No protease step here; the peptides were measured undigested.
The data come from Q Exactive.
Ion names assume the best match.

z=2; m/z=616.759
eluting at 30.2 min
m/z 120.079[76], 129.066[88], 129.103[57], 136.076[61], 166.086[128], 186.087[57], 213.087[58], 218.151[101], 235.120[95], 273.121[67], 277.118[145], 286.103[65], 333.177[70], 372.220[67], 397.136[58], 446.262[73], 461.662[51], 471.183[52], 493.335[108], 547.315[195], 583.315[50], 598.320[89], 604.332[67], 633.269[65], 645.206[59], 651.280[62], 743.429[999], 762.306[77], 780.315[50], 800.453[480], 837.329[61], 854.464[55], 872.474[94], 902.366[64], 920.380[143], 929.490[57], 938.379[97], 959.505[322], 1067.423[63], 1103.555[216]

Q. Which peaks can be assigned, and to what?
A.
166.086  y1
235.120  b2
651.280  b6
780.315  b7
837.329  b8
938.379  b9
1067.423  b10
277.118  y2-H2O
633.269  b6-H2O
762.306  b7-H2O
920.380  b9-H2O
120.079  Imm-F

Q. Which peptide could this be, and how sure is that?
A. HPAEDTEGTEF
Posterior probability: 99%

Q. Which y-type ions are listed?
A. y1.